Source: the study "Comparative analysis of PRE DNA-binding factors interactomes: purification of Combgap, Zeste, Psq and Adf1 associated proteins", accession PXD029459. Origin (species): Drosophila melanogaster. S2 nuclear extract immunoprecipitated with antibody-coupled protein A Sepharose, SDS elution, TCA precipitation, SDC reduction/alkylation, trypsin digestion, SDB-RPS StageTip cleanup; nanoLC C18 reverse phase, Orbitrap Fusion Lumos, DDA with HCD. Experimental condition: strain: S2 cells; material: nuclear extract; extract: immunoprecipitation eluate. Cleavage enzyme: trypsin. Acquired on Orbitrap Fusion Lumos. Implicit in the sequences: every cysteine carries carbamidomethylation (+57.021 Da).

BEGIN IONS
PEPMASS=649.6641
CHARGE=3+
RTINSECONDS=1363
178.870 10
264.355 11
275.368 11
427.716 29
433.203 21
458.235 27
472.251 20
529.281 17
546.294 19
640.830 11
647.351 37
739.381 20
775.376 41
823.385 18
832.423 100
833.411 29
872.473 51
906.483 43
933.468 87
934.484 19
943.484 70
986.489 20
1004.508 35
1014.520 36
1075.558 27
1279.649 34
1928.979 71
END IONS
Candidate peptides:
1. KLAENASSAAATGQTLEER: probable, 90%
Modifications: none; Calculated mass: 1945.9705 Da; Intensity explained: 60%; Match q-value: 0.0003; Protein match: LD40224p (Grx3, Q9VJZ6); Residues: 103-121; Precursor neutral mass: 1945.970 Da; Order not fixed by the main ion series: K1-A9, G13-Q14, E17-R19
Ion assignments: 427.716 -> b9-H2O(2+) | 433.203 -> y3 | 458.235 -> y8-H2O(2+) | 472.251 -> b10(2+) | 529.281 -> y10-H2O(2+) | 546.294 -> y4 | 647.351 -> y5 | 832.423 -> y7 | 933.468 -> y8 | 943.484 -> b10 | 986.489 -> y9-H2O | 1004.508 -> y9 | 1014.520 -> b11 | 1075.558 -> y10